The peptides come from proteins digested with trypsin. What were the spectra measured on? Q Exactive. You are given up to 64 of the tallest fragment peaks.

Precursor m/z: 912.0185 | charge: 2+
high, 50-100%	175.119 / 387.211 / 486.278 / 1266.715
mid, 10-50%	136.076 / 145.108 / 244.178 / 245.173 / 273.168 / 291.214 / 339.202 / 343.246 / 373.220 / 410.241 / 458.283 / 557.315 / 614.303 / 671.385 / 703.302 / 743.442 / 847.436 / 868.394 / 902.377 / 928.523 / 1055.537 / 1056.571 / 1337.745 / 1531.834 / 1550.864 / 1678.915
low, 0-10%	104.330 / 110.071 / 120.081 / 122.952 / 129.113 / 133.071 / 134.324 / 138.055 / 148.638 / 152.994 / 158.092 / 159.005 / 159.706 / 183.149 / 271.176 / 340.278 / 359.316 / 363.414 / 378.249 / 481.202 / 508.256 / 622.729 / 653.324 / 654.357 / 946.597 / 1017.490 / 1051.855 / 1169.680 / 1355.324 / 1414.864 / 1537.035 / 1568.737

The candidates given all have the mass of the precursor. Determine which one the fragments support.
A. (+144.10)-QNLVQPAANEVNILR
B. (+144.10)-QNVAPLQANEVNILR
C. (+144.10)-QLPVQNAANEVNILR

Answer: B ((+144.10)-QNVAPLQANEVNILR).

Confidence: near certain, 99%
Annotation: immonium R = 129.113; whole tag = 145.108; y(1)-NH3 = 158.092; y(1) = 175.119; a(1) = 245.173; y(2)-NH3 = 271.176; b(1) = 273.168; int PLQ = 339.202; b(2) = 387.211; int APLQ = 410.241; a(3) = 458.283; b(3) = 486.278; b(4) = 557.315; int PLQANE = 653.324; y(6) = 743.442; y(8) = 928.523; y(9) = 1056.571; y(11) = 1266.715; y(12) = 1337.745; y(14) = 1550.864